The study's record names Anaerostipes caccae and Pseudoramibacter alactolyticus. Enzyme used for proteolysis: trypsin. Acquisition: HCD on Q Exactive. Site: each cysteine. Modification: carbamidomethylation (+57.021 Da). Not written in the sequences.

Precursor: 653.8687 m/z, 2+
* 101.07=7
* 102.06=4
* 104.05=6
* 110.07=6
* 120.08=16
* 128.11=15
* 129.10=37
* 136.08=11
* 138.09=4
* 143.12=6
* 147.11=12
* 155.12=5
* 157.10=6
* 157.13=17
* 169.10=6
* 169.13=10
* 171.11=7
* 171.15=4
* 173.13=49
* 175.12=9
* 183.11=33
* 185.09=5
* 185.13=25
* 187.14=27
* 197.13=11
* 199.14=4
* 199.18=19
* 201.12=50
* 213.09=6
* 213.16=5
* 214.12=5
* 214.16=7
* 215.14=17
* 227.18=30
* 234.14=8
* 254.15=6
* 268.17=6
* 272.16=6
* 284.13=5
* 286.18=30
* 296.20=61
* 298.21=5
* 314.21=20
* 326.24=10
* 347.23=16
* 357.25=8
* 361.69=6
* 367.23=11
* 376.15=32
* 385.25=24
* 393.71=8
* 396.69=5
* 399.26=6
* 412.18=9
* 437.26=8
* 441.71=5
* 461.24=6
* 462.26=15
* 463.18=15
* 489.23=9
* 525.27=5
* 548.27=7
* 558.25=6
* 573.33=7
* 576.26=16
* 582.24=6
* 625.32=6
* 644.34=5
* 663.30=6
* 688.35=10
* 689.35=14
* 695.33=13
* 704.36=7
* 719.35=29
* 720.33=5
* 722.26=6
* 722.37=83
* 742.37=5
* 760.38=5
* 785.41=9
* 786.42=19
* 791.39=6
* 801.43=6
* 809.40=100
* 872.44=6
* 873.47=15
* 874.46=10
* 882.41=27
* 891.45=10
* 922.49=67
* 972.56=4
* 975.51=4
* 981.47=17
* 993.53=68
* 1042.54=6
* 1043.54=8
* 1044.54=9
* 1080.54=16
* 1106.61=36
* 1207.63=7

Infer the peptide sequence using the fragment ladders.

Since the precursor at m/z 653.8687 has charge 2+, its neutral mass is 1305.723 Da.

Here is the y series, read from the C-terminus and starting from water plus a proton (19.018):
y1 147.11: +128.09 = K
y2 234.14: +87.03 = S
y3 347.23: +113.09 = L/I
y4 462.26: +115.03 = D
y5 625.32: +163.06 = Y
y6 722.37: +97.05 = P
y7 809.40: +87.03 = S
y8 922.49: +113.09 = L/I
y9 993.53: +71.04 = A
y10 1106.61: +113.08 = L/I
Subtracting the last y ion from MH+: 200.12 = perhaps L/I + S, or T + V (order unknown)

b series, N-terminal end first, starting from the mass of a proton (1.007):
b2 201.12: +200.11 = perhaps L/I + S, or T + V (order unknown)
b3 314.21: +113.09 = L/I
b4 385.25: +71.04 = A

Partial sequence: <200.11>LALSPYDLSK. Read L as L or I.

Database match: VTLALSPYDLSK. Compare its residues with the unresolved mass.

200.11 Da is VT, whose residues add up to 200.116.
Its calculated mass is 1305.718 Da, and the precursor gives 1305.723.

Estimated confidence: 0.99
Ions assigned:
mz,ion
809.40,y7
722.37,y6
993.53,y9
922.49,y8
296.20,b3-H2O
201.12,b2
173.13,a2
129.10,y1-H2O
1106.61,y10
183.11,b2-H2O
376.15,int(PYD)
286.18,int(TLA)
187.14,int(TL-CO)
185.13,int(LA)
385.25,b4
314.21,b3
157.13,int(LA-CO)
215.14,int(TL)
347.23,y3
463.18,int(SPYD)
462.26,y4
147.11,y1
367.23,b4-H2O
136.08,imm(Y)
197.13,int(TL-H2O)
489.23,int(PYDL)
234.14,y2
357.25,a4
704.36,y6-H2O
254.15,int(ALS-H2O)
791.39,y7-H2O
461.24,int(LSPY)
625.32,y5
272.16,int(ALS)
268.17,int(TLA-H2O)
361.69,y6++
157.10,int(SP-CO)
399.26,int(TLAL)
298.21,int(LAL)
396.69,y7-NH3++
185.09,int(SP)